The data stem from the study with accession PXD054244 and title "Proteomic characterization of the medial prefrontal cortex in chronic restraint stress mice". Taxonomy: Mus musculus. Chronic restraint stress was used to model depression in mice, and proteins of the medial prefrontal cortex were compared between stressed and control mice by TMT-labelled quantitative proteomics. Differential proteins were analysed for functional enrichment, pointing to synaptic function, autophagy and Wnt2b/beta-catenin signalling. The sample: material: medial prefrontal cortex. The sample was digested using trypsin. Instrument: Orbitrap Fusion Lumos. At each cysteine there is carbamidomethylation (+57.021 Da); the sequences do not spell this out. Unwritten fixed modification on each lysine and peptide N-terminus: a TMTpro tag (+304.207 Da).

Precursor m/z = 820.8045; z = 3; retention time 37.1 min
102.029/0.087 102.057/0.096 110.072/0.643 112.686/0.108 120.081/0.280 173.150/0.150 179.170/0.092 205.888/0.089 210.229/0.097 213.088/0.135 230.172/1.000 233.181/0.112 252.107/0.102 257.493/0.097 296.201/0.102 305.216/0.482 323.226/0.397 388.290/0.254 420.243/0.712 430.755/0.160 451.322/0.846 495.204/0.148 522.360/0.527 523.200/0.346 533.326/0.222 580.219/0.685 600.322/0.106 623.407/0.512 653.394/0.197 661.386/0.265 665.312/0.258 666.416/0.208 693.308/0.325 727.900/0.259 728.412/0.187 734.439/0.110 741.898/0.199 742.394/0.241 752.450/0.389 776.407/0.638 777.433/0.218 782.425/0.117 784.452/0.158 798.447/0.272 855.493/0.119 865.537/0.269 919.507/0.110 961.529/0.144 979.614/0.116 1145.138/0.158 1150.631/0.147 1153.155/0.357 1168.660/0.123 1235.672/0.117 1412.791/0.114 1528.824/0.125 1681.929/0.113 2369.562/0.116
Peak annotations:
451.32: y1
420.24: b1
776.41: b4
522.36: y2
623.41: y3
305.22: cleaved tag
752.45: y4
798.45: b8++
865.54: y5
661.39: b3
742.39: b7++ 13C
533.33: b2
741.90: b7++
1235.67: y8-NH3
734.44: y4-H2O
919.51: b10++
102.06: imm E
Potential peptides: {"DLQDKNCLLETAK": "99%"}
Mods: only the fixed ones
Bonds covered: 10 of 12
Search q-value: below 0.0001
Species: Mus musculus